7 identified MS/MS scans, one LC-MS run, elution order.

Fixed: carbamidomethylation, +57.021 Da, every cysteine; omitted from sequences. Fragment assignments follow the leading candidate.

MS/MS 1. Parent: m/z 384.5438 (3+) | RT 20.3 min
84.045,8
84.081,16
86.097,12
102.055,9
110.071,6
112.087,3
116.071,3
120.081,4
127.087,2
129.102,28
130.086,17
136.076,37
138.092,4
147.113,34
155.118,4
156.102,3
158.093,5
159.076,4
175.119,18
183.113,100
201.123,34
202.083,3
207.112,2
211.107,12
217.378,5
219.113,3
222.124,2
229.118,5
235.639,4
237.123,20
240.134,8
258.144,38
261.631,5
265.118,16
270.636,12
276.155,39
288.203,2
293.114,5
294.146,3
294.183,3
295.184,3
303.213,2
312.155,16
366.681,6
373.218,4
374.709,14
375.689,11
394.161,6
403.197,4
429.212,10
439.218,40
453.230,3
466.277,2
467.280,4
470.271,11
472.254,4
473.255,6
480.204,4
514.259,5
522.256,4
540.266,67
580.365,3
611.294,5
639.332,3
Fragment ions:
* 175.119 = y1+
* 373.218 = y3+
* 470.271 = y4+
* 235.639 = y4++
* 258.144 = b2+
* 514.259 = b5+
* 158.093 = y1-NH3+
* 240.134 = b2-H2O+
* 84.045 = imm E-H2O
* 84.081 = imm K-NH3
* 102.055 = imm E
* 112.087 = imm R-NH3
Top candidate: KEGQAPAPPTR (90%)
Modifications: none; Mass error: +0.1 ppm

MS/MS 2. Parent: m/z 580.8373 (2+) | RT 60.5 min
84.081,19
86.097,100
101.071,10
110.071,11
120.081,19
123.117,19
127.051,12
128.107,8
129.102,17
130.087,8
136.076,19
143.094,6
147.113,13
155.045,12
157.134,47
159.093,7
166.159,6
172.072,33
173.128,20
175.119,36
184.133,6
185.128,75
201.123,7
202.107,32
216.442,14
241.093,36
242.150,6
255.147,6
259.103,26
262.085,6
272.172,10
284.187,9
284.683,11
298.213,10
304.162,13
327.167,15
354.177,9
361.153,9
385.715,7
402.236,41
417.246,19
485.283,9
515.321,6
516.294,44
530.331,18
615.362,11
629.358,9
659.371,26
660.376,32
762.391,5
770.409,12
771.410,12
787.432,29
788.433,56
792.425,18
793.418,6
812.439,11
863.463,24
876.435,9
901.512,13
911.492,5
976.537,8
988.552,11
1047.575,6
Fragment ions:
* 147.113 = y1+
* 402.236 = y4+
* 515.321 = y5+
* 629.358 = y6+
* 792.425 = y7+
* 863.463 = y8+
* 976.537 = y9+
* 1047.575 = y10+
* 185.128 = b2+
* 298.213 = b3+
* 129.102 = y1-H2O+
* 130.087 = y1-NH3+
* 157.134 = a2+
* 84.081 = imm K-NH3
* 86.097 = imm L/I
* 136.076 = imm Y
Top candidate: IAIAYNLPGTK (99%)
Modifications: none; Mass error: -0.1 ppm
Apparently also in the isolation window: GNSLQEILER [z=2] - b2+ 172.072, y1+ 175.119, b3+ 259.103, y2+ 304.162, y3+ 417.246, y4+ 530.331, y5+ 659.371, y6+ 787.432

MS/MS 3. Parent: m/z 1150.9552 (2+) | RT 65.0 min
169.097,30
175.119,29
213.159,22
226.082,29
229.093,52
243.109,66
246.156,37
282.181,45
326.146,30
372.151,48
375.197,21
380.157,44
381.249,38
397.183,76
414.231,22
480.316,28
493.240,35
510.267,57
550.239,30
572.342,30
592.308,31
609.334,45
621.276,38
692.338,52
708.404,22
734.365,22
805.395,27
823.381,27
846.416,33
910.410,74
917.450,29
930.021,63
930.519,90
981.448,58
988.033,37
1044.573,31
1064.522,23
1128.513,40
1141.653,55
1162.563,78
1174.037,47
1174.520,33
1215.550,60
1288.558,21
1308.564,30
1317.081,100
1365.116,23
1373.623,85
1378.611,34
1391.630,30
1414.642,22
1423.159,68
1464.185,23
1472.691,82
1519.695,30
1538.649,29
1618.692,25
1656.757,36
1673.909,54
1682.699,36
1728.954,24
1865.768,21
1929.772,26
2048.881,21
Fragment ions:
* 175.119 = y1+
* 246.156 = y2+
* 375.197 = y3+
* 692.338 = y6+
* 823.381 = y7+
* 910.410 = y8+
* 981.448 = y9+
* 1128.513 = y10+
* 1215.550 = y11+
* 1378.611 = y12+
* 1538.649 = y13+
* 1682.699 = y15+
* 1929.772 = y17+
* 243.109 = b2+
* 372.151 = b3+
* 846.416 = y8-CH4SO+
* 917.450 = y9-CH4SO+
* 1064.522 = y10-CH4SO+
* 1618.692 = y15-CH4SO+
* 1865.768 = y17-CH4SO+
* 226.082 = b2-NH3+
Top candidate: NQESCGSCYSFASMGM[+15.9949]LEAR (98%)
Modifications: oxidation on M16; Mass error: -0.3 ppm

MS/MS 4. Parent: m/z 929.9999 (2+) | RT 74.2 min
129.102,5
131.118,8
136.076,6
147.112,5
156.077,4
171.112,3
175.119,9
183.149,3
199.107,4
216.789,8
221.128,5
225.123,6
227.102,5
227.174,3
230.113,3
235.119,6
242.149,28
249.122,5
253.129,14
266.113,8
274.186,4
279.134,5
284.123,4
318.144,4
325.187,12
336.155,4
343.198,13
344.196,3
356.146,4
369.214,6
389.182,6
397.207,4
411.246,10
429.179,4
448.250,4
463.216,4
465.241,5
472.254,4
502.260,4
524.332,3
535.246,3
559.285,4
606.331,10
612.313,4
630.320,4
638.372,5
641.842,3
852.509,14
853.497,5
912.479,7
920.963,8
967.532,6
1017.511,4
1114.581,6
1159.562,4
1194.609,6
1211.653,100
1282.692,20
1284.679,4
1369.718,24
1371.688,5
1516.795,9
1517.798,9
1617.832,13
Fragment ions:
* 175.119 = y1+
* 274.186 = y2+
* 411.246 = y3+
* 524.332 = y4+
* 638.372 = y5+
* 852.509 = y7+
* 967.532 = y8+
* 1211.653 = y10+
* 606.331 = y10++
* 1282.692 = y11+
* 641.842 = y11++
* 1369.718 = y12+
* 1516.795 = y13+
* 1617.832 = y14+
* 242.149 = b2+
* 343.198 = b3+
* 1194.609 = y10-NH3+
* 225.123 = b2-NH3+
* 325.187 = b3-H2O+
* 472.254 = b4-H2O+
* 559.285 = b5-H2O+
* 630.320 = b6-H2O+
* 221.128 = int. TF-CO
* 230.113 = int. QT
* 249.122 = int. TF
* 318.144 = int. TFS-H2O
* 336.155 = int. TFS
* 1517.798 = y13+ 13C
Top candidate: LQTFSAPFDTINLHVR (90%)
Modifications: none; Mass error: +6.2 ppm

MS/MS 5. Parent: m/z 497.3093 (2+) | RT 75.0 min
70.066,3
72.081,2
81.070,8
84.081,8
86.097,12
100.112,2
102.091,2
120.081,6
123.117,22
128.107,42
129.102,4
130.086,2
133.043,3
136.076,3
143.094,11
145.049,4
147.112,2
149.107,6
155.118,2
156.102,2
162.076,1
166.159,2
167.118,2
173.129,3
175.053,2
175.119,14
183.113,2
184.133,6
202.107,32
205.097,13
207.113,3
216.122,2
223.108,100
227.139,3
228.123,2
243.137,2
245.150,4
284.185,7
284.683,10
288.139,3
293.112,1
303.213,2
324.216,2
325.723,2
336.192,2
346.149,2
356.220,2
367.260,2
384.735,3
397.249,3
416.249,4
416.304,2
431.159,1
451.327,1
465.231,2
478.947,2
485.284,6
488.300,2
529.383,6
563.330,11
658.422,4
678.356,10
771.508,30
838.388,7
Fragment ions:
* 147.112 = y1+
* 303.213 = y2+
* 416.304 = y3+
* 529.383 = y4+
* 397.249 = y6++
* 465.231 = b4+
* 129.102 = y1-H2O+
* 130.086 = y1-NH3+
* 183.113 = b2-H2O+
* 173.129 = a2+
* 336.192 = a3+
* 488.300 = parent-H2O++
* 72.081 = imm V
* 84.081 = imm K-NH3
* 86.097 = imm L/I
* 136.076 = imm Y
Top candidate: VTYTLLRK (90%)
Modifications: none; Mass error: +2.2 ppm

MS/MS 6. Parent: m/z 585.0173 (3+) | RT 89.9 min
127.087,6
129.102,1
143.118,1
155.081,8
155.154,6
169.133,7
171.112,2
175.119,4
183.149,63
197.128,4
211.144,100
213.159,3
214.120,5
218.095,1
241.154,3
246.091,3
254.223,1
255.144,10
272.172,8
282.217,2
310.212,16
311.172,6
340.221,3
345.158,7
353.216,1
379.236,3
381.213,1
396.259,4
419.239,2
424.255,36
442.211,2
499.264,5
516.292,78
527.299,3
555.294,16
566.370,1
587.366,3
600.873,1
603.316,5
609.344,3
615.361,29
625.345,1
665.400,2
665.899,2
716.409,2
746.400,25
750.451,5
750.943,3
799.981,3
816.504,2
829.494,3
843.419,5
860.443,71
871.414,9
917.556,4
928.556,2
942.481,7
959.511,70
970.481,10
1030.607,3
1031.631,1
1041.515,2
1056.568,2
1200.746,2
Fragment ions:
* 175.119 = y1+
* 587.366 = y4+
* 816.504 = y6+
* 917.556 = y7+
* 1200.746 = y10+
* 600.873 = y10++
* 665.400 = y11++
* 750.451 = y13++
* 799.981 = y14++
* 155.081 = b2+
* 311.172 = b4+
* 424.255 = b5+
* 127.087 = a2+
* 396.259 = a5+
* 665.899 = y11++ 13C
Top candidate: GPVGLEGLLTTKWLLR (90%)
Modifications: none; Mass error: +0.2 ppm

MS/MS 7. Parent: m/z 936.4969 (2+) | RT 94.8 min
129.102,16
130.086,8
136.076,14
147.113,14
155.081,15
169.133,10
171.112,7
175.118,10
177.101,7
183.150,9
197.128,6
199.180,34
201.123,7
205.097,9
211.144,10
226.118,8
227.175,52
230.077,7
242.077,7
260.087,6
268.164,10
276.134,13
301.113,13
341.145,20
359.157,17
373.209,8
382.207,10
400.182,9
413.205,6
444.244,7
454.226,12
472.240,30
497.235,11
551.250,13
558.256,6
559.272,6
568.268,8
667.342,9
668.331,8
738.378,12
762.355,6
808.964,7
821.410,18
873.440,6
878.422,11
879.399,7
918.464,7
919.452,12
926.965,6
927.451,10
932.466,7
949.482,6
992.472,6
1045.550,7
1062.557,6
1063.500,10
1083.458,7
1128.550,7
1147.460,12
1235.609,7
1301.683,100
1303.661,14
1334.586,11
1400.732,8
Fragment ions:
* 175.118 = y1+
* 821.410 = y7+
* 949.482 = y8+
* 1062.557 = y9+
* 1301.683 = y12+
* 1400.732 = y13+
* 260.087 = b3+
* 359.157 = b4+
* 472.240 = b5+
* 242.077 = b3-H2O+
* 341.145 = b4-H2O+
* 454.226 = b5-H2O+
* 444.244 = a5+
* 268.164 = int. VPA
* 136.076 = imm Y
Top candidate: DGSVLVPAALQPYLGTDR (90%)
Modifications: none; Mass error: +0.2 ppm

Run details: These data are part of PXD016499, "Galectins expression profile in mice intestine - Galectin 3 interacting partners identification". Organism of origin: Mus musculus. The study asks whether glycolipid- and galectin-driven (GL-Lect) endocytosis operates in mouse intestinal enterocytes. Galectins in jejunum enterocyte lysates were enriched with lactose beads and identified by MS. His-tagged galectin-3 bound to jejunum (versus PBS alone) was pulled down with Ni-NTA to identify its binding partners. Sample conditions: strain: C57BL/6; material: jejunum enterocytes. Proteins were proteolysed with trypsin. The technique used to fragment the peptides was HCD.